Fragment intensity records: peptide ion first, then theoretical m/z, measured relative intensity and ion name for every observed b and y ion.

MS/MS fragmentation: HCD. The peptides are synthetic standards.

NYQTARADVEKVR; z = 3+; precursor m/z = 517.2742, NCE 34
#1 175.119	270 [y1]
#2 274.187	40 [y2]
#3 278.114	70 [b2]
#4 315.700	40 [y5^2]
#5 402.282	110 [y3]
#6 406.172	30 [b3]
#7 522.301	120 [y9^2]
#8 531.325	80 [y4]
#9 572.825	640 [y10^2]
#10 630.393	110 [y5]
#11 636.855	1000 [y11^2]
#12 638.818	20 [b11^2]
#13 688.352	20 [b12^2]
#14 718.386	160 [y12^2]
#15 745.420	20 [y6]
#16 920.422	20 [b8]

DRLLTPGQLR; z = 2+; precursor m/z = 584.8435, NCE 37
#1 175.119	292 [y1]
#2 272.135	139 [b2]
#3 285.672	28 [y5^2]
#4 288.203	28 [y2]
#5 385.219	28 [b3]
#6 473.283	28 [y4]
#7 498.303	69 [b4]
#8 527.330	1000 [y9^2]
#9 570.336	403 [y5]
#10 599.351	208 [b5]
#11 671.383	222 [y6]
#12 753.425	69 [b7]
#13 784.468	208 [y7]
#14 881.484	139 [b8]
#15 897.552	222 [y8]
#16 994.568	42 [b9]

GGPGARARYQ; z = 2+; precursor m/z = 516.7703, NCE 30
#1 115.050	65 [b2]
#2 147.076	968 [y1]
#3 212.103	129 [b3]
#4 269.124	129 [b4]
#5 310.140	355 [y2]
#6 340.162	226 [b5]
#7 362.204	1000 [b8^2]
#8 443.736	581 [b9^2]
#9 459.749	194 [y8^2]
#10 466.241	97 [y3]
#11 488.260	97 [y9^2]
#12 496.263	387 [b6]
#13 537.278	355 [y4]
#14 723.401	65 [b8]
#15 886.464	97 [b9]

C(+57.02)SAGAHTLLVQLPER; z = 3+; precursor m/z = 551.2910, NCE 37
#1 175.119	510 [y1]
#2 201.111	120 [y3^2]
#3 248.070	180 [b2]
#4 292.616	210 [b6^2]
#5 304.162	90 [y2]
#6 319.107	70 [b3]
#7 343.140	300 [b7^2]
#8 376.129	20 [b4]
#9 399.682	130 [b8^2]
#10 401.214	960 [y3]
#11 447.166	30 [b5]
#12 456.224	70 [b9^2]
#13 514.298	600 [y4]
#14 584.225	140 [b6]
#15 603.354	50 [y10^2]
#16 626.329	50 [b12^2]
#17 642.357	1000 [y5]
#18 667.383	20 [y12^2]
#19 685.272	180 [b7]
#20 702.902	40 [y13^2]
#21 741.425	780 [y6]
#22 746.418	60 [y14^2]
#23 798.356	250 [b8]
#24 854.509	680 [y7]
#25 911.440	260 [b9]
#26 967.594	440 [y8]
#27 1010.509	90 [b10]
#28 1068.641	390 [y9]
#29 1205.700	40 [y10]

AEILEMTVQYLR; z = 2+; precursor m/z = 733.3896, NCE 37
#1 175.119	430 [y1]
#2 201.087	1000 [b2]
#3 288.203	110 [y2]
#4 314.171	530 [b3]
#5 451.266	150 [y3]
#6 579.325	240 [y4]
#7 678.393	210 [y5]
#8 779.441	440 [y6]
#9 910.482	710 [y7]
#10 1039.524	900 [y8]
#11 1152.608	580 [y9]
#12 1265.692	120 [y10]

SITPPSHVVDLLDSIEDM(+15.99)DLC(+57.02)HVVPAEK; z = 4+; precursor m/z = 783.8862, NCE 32
#1 147.113	160 [y1]
#2 201.123	520 [b2]
#3 276.155	80 [y2]
#4 302.171	150 [b3]
#5 347.193	60 [y3]
#6 390.224	20 [y7^2]
#7 444.245	1000 [y4]
#8 470.239	20 [y8^2]
#9 526.781	20 [y9^2]
#10 543.314	180 [y5]
#11 573.811	60 [b11^2]
#12 642.382	70 [y6]
#13 657.813	110 [y11^2]
#14 715.326	140 [y12^2]
#15 720.367	20 [b7]
#16 731.383	30 [b14^2]
#17 779.441	90 [y7]
#18 779.847	280 [y13^2]
#19 819.436	30 [b8]
#20 836.389	140 [y14^2]
#21 879.906	120 [y15^2]
#22 912.107	30 [y24^3]
#23 937.419	230 [y16^2]
#24 939.472	100 [y8]
#25 944.458	190 [y25^3]
#26 978.140	120 [y26^3]
#27 993.961	40 [y17^2]
#28 1033.531	100 [b10]
#29 1052.556	60 [y9]
#30 1146.615	110 [b11]
#31 1167.583	40 [y10]
#32 1207.085	20 [y21^2]
#33 1259.699	30 [b12]
#34 1367.657	30 [y24^2]
#35 1558.688	40 [y13]

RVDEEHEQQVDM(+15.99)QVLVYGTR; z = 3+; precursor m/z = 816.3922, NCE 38
#1 175.119	220 [y1]
#2 333.188	260 [y3]
#3 371.204	360 [b3]
#4 383.678	640 [b6^2]
#5 448.199	660 [b7^2]
#6 496.251	490 [y4]
#7 500.246	230 [b4]
#8 512.228	1000 [b8^2]
#9 576.257	690 [b9^2]
#10 595.320	390 [y5]
#11 625.792	160 [b10^2]
#12 629.289	800 [b5]
#13 683.305	380 [b11^2]
#14 708.404	720 [y6]
#15 756.823	130 [b12^2]
#16 766.348	530 [b6]
#17 807.472	440 [y7]
#18 820.852	30 [b13^2]
#19 895.390	480 [b7]
#20 935.531	390 [y8]
#21 1023.449	260 [b8]
#22 1151.508	80 [b9]
#23 1197.593	110 [y10]
#24 1250.576	30 [b10]
#25 1296.662	40 [y11]
#26 1365.603	90 [b11]

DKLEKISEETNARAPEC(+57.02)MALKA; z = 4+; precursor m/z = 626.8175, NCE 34
#1 218.150	1000 [y2]
#2 244.129	360 [b2]
#3 331.234	160 [y3]
#4 347.175	20 [y6^2]
#5 357.213	210 [b3]
#6 364.221	70 [b6^2]
#7 402.271	70 [y4]
#8 407.737	20 [b7^2]
#9 460.222	40 [y8^2]
#10 472.258	30 [b8^2]
#11 486.256	210 [b4]
#12 505.598	30 [b13^3]
#13 529.278	60 [b14^3]
#14 533.312	70 [y5]
#15 536.780	20 [b9^2]
#16 573.792	50 [y10^2]
#17 587.304	60 [b10^2]
#18 604.643	110 [b16^3]
#19 614.351	140 [b5]
#20 657.986	120 [b17^3]
#21 666.332	110 [y12^2]
#22 673.671	50 [y18^3]
#23 693.342	70 [y6]
#24 716.855	180 [y13^2]
#25 727.435	90 [b6]
#26 754.380	90 [y20^3]
#27 781.377	140 [y14^2]
#28 793.413	70 [b14^2]
#29 845.898	90 [y15^2]
#30 889.414	300 [y16^2]
#31 906.460	160 [b16^2]
#32 919.438	40 [y8]
#33 945.956	100 [y17^2]
#34 986.476	210 [b17^2]
#35 1051.996	70 [b18^2]
#36 1074.525	40 [y19^2]
#37 1087.514	90 [b19^2]

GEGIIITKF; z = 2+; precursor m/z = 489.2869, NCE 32
#1 166.086	270 [y1]
#2 187.071	900 [b2]
#3 244.093	970 [b3]
#4 294.181	810 [y2]
#5 311.202	40 [y5^2]
#6 357.177	310 [b4]
#7 395.229	1000 [y3]
#8 406.747	40 [b8^2]
#9 470.261	90 [b5]
#10 508.313	590 [y4]
#11 583.345	20 [b6]
#12 621.397	990 [y5]
#13 684.393	20 [b7]
#14 734.481	50 [y6]
#15 791.503	460 [y7]

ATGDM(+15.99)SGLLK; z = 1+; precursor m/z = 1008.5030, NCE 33
#1 147.113	229 [y1]
#2 260.197	365 [y2]
#3 345.140	260 [b4]
#4 373.281	354 [y3]
#5 430.302	969 [y4]
#6 492.176	135 [b5]
#7 517.334	1000 [y5]
#8 636.229	229 [b7]
#9 664.370	479 [y6]
#10 749.313	458 [b8]
#11 836.418	229 [y8]
#12 862.398	260 [b9]

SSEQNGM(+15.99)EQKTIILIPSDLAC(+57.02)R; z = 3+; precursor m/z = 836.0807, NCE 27
#1 175.119	10 [y1]
#2 406.187	10 [y3]
#3 409.695	170 [y7^2]
#4 432.173	20 [b4]
#5 466.237	20 [y8^2]
#6 519.271	30 [y4]
#7 618.762	60 [b11^2]
#8 634.298	20 [y5]
#9 675.304	100 [b12^2]
#10 721.330	40 [y6]
#11 731.846	180 [b13^2]
#12 788.388	150 [b14^2]
#13 818.383	1000 [y7]
#14 844.930	20 [b15^2]
#15 931.467	140 [y8]
#16 1007.373	20 [b9]
#17 1044.551	100 [y9]
#18 1157.635	100 [y10]
#19 1166.585	10 [y20^2]
#20 1236.516	20 [b11]
#21 1349.600	30 [b12]
#22 1462.684	20 [b13]
#23 1575.768	20 [b14]
#24 1688.852	20 [b15]

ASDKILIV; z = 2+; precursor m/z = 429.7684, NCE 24
#1 118.086	410 [y1]
#2 159.076	60 [b2]
#3 231.170	130 [y2]
#4 314.687	40 [b6^2]
#5 371.229	20 [b7^2]
#6 402.198	40 [b4]
#7 515.282	160 [b5]
#8 585.433	20 [y5]
#9 628.366	1000 [b6]
#10 700.460	110 [y6]
#11 741.451	610 [b7]
#12 787.492	70 [y7]

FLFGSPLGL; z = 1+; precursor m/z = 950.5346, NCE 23
#1 261.160	20 [b2]
#2 399.260	1000 [y4]
#3 408.228	10 [b3]
#4 486.292	100 [y5]
#5 543.314	120 [y6]
#6 552.282	120 [b5]
#7 649.334	40 [b6]
#8 690.382	210 [y7]
#9 762.419	230 [b7]
#10 803.466	20 [y8]
#11 819.440	140 [b8]